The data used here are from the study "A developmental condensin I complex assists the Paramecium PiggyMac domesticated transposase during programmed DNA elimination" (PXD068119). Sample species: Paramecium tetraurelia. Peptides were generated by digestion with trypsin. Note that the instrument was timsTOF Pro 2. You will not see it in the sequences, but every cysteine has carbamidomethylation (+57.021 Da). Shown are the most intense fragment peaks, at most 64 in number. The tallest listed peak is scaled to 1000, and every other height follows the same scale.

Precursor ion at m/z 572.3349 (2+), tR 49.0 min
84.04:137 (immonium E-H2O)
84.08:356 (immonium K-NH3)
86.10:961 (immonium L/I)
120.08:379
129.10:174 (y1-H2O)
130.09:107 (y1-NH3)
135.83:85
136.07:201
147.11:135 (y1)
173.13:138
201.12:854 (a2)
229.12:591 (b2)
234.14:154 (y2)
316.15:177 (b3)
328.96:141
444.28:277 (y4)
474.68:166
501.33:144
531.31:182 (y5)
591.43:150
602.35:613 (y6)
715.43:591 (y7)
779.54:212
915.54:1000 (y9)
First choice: VESLLASPISK (prob. 99%)
Chemical formula: C51H90N12O17
Calculated mass: 1142.6547 Da
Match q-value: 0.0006
From protein: RNA helicase (GSPATT00022180001, A0E144)
Position in protein: 370-380
Protein's organism: Paramecium tetraurelia
Stretches of unproven order: V1-E2, P8-I9